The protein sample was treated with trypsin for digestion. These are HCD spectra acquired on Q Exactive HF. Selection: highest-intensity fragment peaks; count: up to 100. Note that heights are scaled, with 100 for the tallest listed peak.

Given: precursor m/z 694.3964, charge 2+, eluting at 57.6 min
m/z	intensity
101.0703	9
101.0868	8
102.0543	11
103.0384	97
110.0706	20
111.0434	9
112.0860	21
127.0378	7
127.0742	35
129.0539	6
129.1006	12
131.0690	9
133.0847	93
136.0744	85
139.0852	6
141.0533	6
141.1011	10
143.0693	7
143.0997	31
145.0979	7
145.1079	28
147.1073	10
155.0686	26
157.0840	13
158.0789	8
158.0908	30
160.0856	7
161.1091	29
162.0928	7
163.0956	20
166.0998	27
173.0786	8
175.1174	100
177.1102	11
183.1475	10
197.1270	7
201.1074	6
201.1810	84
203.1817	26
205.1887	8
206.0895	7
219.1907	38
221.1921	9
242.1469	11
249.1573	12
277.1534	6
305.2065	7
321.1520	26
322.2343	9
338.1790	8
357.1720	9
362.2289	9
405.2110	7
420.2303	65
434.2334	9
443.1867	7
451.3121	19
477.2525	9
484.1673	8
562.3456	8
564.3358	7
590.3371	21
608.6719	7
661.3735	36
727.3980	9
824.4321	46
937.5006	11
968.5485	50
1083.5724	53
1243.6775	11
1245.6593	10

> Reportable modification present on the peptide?
Yes, the following: an iTRAQ 8-plex tag on the N-terminus.

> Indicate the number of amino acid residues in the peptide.
Length: 9 residues.

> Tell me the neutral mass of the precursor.
Take the m/z, subtract 1.00728, multiply what remains by 2, and you get 1386.778 Da.

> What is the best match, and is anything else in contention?
[iTRAQ8plex]-DGLAYILYR
P(correct): 99%
Could also be: none

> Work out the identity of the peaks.
175.1174 [y1]; 338.1790 [y2]; 564.3358 [y4]; 727.3980 [y5]; 968.5485 [y8]; 420.2303 [b1]; 477.2525 [b2]; 590.3371 [b3]; 661.3735 [b4]; 824.4321 [b5]; 937.5006 [b6]; 158.0908 [y1-NH3]; 321.1520 [y2-NH3]; 434.2334 [y3-NH3]; 562.3456 [a3]; 242.1469 [internal-GLA]; 405.2110 [internal-GLAY]; 112.0860 [imm R-NH3]; 136.0744 [imm Y]; 305.2065 [intact tag]

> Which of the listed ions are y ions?
y1, y2, y4, y5 and y8.

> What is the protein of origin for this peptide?
AB hydrolase-1 domain-containing protein (Dmel\CG17097, E2QCS7), residues 783 to 791 (other genes whose proteins hold it: 1).

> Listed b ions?
b1, b2, b3, b4, b5 and b6.